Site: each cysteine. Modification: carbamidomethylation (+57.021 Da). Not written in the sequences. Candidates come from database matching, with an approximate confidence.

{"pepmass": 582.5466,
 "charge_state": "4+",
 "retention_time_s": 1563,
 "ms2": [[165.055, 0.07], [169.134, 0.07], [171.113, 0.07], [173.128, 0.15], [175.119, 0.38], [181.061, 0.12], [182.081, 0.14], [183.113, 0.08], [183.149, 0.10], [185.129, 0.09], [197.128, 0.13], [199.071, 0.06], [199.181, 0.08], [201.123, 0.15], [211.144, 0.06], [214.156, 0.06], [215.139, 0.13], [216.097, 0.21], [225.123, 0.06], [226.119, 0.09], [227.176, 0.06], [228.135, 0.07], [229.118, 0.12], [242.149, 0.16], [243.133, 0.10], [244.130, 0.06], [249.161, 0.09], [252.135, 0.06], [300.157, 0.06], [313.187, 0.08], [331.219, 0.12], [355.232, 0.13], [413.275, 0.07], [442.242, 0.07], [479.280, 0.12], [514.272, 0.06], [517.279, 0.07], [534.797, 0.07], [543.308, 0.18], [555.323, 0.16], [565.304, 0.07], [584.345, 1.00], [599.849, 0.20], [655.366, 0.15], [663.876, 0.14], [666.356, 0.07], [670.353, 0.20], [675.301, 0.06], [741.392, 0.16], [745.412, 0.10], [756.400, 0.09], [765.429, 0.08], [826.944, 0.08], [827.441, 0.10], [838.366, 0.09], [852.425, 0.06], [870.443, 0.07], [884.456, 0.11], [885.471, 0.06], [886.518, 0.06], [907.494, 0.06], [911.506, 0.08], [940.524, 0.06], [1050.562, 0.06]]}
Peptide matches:
* SQTDKDYYQLQAILEAERR (99%)
Modified residues: none
Calculated mass: 2326.1553 Da
Precursor error: +0.8 ppm
Cleavages seen: 11 of 18
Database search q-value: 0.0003
Protein: Rho-associated protein kinase 1 (ROCK1, Q13464)
Protein positions: 597-615
Species: Homo sapiens
Order not shown by the fragments: S1-Q2, T3-K5, I13-E17
What each peak is: 175.119 y1, 216.097 b2, 599.849 y10++, 543.308 y9++, 655.366 y11-NH3++, 663.876 y11++, 479.280 y8++, 331.219 y2, 884.456 y14++, 827.441 y13++ isotope, 745.412 y12++, 756.400 y6-NH3, 838.366 b7, 826.944 y13++, 313.187 LQA internal, 534.797 y9-NH3++, 514.272 y4-NH3, 675.301 b6, 886.518 y7, 940.524 y8-NH3, 199.071 b2-NH3

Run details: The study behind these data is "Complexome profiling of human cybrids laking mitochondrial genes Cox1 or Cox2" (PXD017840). The analysed material came from Homo sapiens. The sample was digested using trypsin. These are HCD spectra acquired on Q Exactive.